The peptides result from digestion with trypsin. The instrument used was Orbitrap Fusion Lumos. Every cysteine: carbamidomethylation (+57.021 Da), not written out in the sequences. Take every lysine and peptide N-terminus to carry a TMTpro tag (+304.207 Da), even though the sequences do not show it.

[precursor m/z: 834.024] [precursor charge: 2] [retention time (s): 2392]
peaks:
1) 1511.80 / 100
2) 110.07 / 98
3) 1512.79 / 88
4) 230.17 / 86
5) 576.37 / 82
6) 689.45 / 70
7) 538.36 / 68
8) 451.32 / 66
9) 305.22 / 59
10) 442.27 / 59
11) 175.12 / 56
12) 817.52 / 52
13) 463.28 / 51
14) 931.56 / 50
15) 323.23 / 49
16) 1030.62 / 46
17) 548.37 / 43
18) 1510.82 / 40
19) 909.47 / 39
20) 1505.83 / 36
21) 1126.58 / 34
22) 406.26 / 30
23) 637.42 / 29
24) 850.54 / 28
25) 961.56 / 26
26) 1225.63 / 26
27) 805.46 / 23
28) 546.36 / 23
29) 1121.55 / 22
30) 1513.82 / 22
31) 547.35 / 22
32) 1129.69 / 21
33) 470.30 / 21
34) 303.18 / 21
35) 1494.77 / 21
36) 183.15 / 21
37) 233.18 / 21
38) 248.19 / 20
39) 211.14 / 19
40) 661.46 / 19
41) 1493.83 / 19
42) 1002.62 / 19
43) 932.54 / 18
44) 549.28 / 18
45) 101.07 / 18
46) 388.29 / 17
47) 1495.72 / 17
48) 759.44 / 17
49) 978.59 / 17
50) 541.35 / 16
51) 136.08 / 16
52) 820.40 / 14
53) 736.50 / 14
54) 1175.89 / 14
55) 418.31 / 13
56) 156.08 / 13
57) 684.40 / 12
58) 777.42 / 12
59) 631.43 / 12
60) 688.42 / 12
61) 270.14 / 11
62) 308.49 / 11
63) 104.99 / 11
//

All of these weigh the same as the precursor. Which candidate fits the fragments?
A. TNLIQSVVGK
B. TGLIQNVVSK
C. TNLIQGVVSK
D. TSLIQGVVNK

B fits best. b and y ions matched: 3 for A, 14 for B, 8 for C and 2 for D.

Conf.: confident
Ion assignments: {"101.07": "immonium Q", "305.22": "cleaved tag", "406.26": "b1", "451.32": "y1", "463.28": "b2", "538.36": "y2", "548.37": "a3", "576.37": "b3", "637.42": "y3", "661.46": "a4", "689.45": "b4", "736.50": "y4", "817.52": "b5", "850.54": "y5", "931.56": "b6", "961.56": "y6-NH3", "978.59": "y6", "1030.62": "b7", "1129.69": "b8"}